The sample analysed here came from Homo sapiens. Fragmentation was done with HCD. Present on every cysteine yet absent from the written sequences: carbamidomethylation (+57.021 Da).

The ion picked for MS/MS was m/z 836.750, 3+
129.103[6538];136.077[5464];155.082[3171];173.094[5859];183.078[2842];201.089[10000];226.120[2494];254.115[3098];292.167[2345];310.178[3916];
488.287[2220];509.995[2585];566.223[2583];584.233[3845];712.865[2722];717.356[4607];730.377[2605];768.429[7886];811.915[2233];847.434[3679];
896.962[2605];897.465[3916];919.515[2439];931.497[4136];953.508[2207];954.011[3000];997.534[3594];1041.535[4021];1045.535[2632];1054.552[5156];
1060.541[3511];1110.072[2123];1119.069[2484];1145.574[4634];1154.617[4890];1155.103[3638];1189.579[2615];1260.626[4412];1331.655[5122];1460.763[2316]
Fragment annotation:
  1460.763 y14
  897.465 y17^2+ +VAY
  954.011 y18^2+ +L
  997.534 y19^2+ +S
  1054.552 y20^2+ +N
  1119.069 y21^2+ +E
  201.089 b2 +EA
  1045.535 y20-H2O^2+
  1110.072 y21-H2O^2+
  1145.574 y22-H2O^2+
  183.078 b2-H2O
  254.115 b3-H2O
  584.233 b6-H2O
  173.094 a2
  136.077 immonium Y
Ranked matches:
1. EAAENSLVAYKAASDIAM(+15.99)TELPPT | weak
Neutral mass: 2507.228 Da